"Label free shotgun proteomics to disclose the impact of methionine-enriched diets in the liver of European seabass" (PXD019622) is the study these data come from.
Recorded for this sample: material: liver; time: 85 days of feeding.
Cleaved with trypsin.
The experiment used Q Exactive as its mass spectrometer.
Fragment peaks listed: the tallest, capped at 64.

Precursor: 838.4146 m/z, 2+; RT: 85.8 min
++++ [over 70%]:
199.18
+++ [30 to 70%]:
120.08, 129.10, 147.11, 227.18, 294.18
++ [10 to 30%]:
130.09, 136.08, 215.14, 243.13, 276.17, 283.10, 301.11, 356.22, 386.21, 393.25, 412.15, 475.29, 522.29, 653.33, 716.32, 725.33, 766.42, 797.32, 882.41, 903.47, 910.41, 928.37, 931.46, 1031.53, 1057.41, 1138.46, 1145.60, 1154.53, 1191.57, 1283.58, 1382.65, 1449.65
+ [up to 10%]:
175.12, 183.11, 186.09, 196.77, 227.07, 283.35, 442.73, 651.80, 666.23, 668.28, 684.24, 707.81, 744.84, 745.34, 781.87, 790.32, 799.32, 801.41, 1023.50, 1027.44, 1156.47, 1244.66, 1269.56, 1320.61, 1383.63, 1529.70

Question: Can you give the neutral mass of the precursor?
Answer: Applying (m/z − 1.00728) × 2 yields 1674.815 Da.

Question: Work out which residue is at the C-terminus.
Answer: Lysine [K].

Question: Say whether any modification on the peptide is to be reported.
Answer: Yes, report carbamidomethylation on C5.

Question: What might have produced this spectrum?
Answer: IIEEC[Carbamidomethyl]QHLMEVFK
Confidence in the match: confident

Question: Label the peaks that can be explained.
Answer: y1 (147.11); y2 (294.18); y3 (393.25); y4 (522.29); y5 (653.33); y6 (766.42); y7 (903.47); y8 (1031.53); y9 (1191.57); y10 (1320.61); y11 (1449.65); y11 2+ (725.33); y12 2+ (781.87); b2 (227.18); b3 (356.22); b7 (910.41); b8 (1023.50); b9 (1154.53); b10 (1283.58); b11 (1382.65); y1-H2O (129.10); y1-NH3 (130.09); y2-H2O (276.17); y10-H2O 2+ (651.80); y11-H2O 2+ (716.32); a2 (199.18); a7 (882.41); int. IE-CO (215.14); int. IE (243.13); imm F (120.08)

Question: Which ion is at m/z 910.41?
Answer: The signal at m/z 910.41 is annotated b7: the first 7 residues (IIEECQH), charge 1+.

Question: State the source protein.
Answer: Cytochrome P450 2K1 (A0A8C4HX89), residues 158 to 170; the same sequence is also encoded elsewhere (other genes: 1).

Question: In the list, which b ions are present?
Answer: b2, b3, b7, b8, b9, b10 and b11.